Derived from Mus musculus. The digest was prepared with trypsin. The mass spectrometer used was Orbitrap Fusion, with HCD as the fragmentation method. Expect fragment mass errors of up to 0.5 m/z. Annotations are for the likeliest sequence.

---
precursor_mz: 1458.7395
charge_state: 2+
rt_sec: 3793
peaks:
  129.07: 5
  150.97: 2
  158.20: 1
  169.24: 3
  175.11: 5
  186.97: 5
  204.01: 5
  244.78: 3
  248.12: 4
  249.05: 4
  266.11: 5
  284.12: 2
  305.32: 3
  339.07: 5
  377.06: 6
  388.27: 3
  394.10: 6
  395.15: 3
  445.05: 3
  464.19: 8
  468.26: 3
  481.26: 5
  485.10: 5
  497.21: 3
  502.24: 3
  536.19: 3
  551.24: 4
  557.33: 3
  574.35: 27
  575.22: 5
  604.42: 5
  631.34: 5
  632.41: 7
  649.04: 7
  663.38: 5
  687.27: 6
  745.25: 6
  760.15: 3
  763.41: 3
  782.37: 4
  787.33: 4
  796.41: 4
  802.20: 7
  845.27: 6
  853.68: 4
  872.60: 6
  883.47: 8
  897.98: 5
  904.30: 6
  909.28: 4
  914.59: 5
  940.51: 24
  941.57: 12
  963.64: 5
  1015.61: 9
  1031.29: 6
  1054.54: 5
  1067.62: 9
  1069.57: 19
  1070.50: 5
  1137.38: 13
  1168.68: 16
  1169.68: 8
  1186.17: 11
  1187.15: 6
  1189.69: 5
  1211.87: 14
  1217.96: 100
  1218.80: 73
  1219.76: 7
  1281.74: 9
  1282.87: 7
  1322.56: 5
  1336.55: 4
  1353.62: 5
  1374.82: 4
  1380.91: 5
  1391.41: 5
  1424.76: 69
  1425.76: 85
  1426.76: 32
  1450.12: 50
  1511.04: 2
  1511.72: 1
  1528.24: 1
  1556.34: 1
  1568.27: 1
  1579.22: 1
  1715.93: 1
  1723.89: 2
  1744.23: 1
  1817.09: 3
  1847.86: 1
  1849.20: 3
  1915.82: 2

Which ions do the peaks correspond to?
175.11 y1 +R, 574.35 y5, 687.27 y6 +L, 883.47 y8 +PV, 940.51 y9 +G, 1069.57 y10 +E, 1168.68 y11 +V, 1281.74 y12 +L, 1380.91 y13 +V, 1723.89 y16 +DEV, 266.11 b2 +QH, 394.10 b3 +Q, 481.26 b4 +S, 1847.86 b17, 557.33 y5-NH3, 248.12 b2-H2O, 249.05 b2-NH3, 377.06 b3-NH3, 464.19 b4-NH3, 631.34 b6-H2O, 632.41 b6-NH3, 745.25 b7-NH3, 1211.87 b23-H2O^2+, 1450.12 prec-H2O^2+, 575.22 y5 isotope, 941.57 y9 isotope, 1070.50 y10 isotope, 1169.68 y11 isotope, 1282.87 y12 isotope

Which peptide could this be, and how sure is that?
- QHQSPALQSTDDEVVLVEGPVLPQSSR - 99%

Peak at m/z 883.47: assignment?
The annotation at m/z 883.47 is y8, which stands for the last 8 residues (PVLPQSSR), charge 1+.

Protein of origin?
NFATC2-interacting protein (Nfatc2ip, O09130), residues 230 to 256.